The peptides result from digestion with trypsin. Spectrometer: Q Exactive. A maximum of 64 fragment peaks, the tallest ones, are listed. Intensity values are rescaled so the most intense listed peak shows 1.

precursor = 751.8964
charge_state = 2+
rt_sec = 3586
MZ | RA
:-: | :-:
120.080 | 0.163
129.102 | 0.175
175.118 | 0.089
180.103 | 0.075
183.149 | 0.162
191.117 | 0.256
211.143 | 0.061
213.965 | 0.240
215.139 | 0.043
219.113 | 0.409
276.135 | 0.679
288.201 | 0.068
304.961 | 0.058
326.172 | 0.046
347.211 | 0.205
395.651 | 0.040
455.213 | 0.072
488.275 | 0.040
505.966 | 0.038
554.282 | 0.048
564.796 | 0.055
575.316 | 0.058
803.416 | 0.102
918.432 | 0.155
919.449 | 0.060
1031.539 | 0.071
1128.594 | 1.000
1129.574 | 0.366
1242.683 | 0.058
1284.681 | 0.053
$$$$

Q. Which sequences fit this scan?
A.
1. AFGVPIDEVTGELR | 99%

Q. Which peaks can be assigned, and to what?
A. 1128.594 [y(10)], 276.135 [b(3)], 219.113 [b(2)], 191.117 [a(2)], 120.080 [Imm-F], 183.149 [int PI-CO], 803.416 [y(7)], 175.118 [y(1)], 455.213 [int PIDE], 1031.539 [y(9)], 288.201 [y(2)], 211.143 [int PI], 575.316 [y(5)], 564.796 [y(10)^2+], 1284.681 [y(12)], 554.282 [int PIDEV], 326.172 [int PID]